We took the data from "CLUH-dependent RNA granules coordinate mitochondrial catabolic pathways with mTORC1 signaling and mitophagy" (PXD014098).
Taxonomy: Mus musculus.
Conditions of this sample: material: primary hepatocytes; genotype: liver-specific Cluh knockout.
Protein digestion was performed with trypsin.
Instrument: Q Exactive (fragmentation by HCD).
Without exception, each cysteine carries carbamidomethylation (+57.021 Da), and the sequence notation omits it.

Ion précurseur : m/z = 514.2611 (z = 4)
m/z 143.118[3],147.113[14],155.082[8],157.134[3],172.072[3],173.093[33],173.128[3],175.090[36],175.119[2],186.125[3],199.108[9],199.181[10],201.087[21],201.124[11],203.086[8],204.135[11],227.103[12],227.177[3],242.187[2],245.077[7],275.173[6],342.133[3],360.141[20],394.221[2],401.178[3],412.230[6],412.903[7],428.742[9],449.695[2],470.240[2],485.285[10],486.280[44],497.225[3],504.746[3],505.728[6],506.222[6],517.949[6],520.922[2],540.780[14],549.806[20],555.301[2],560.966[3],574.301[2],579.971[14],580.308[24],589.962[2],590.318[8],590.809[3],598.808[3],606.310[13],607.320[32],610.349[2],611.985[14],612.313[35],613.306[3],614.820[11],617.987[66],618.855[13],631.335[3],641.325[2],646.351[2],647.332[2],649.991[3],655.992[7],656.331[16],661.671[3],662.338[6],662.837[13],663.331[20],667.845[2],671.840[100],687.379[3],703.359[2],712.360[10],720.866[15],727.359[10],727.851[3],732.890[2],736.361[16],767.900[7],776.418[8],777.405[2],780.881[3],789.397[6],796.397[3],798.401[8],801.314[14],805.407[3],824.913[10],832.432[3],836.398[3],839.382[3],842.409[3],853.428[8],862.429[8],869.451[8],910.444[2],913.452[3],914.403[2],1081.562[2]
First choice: AMNGESLDGRQIRVDHAGK, 99%
Modified residues: none
Monoisotopic mass: 2053.0123 Da
Precursor mass error: +1.4 ppm
Intensity explained: 27%
Bonds covered: 10 of 18
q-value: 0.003
Order not shown by the fragments: S6-D8, G9-D15
Peak assignments:
- y17+++, 617.987
- a2+, 175.090
- y16+++ isotope, 580.308
- y16+++, 579.971
- b8-NH3+, 801.314
- y1+, 147.113
- y11++, 618.855
- y2+, 204.135
- b2+, 203.086
- y14++, 776.418
- y16++, 869.451
- y14-NH3++, 767.900
- y11+++, 412.903
- y3+, 275.173
- y4+, 412.230
- y14+++, 517.949
- y2-H2O+, 186.125
- y15+++, 560.966
- y18+++, 661.671
- y15-NH3++, 832.432
- y12-NH3++, 667.845
- y4-H2O+, 394.221